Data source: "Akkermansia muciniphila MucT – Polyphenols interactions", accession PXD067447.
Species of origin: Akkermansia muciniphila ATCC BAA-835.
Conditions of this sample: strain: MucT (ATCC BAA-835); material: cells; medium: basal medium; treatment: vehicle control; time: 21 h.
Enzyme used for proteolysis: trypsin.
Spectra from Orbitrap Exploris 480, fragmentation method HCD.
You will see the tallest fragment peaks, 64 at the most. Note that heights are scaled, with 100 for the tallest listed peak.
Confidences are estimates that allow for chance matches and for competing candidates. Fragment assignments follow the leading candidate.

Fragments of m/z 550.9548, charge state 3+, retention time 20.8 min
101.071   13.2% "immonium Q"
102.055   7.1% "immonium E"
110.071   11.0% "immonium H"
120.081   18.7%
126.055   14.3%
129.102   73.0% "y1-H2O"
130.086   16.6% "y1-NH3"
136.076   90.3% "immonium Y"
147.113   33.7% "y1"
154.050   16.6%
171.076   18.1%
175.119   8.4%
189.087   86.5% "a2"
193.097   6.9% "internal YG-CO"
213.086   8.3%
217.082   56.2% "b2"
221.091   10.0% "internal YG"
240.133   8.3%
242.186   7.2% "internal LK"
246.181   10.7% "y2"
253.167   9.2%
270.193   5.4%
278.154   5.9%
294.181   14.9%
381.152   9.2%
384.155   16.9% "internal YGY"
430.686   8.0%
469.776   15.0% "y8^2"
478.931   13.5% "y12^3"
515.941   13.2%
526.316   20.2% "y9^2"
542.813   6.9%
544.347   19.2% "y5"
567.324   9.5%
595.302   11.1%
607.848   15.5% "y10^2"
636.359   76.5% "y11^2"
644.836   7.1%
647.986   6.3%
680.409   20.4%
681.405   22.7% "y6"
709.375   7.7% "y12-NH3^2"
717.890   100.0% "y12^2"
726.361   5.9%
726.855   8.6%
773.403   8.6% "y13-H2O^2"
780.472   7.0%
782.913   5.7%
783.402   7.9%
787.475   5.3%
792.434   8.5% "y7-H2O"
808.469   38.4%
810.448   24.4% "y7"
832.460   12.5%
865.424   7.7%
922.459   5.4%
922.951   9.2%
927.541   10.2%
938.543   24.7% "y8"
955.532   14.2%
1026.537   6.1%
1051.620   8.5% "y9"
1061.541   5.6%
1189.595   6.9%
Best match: SEYGYLKEHGLQVK
How sure: high, 99%
Modifications: none; Chemical formula: C75H115N19O23; Theoretical neutral mass: 1649.8413 Da; Cleavages seen: 10 of 13; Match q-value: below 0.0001; Organism: Akkermansia muciniphila; Residues the ladder does not order: S1-E2, G10-Q12
Probable second peptide in the scan: LRPEALQFK, charge 2, m/z 551.33; its peaks: b2 270.193, y2 294.181, b5 567.324, b6 680.409, b7 808.469, y7 832.460, b8 955.532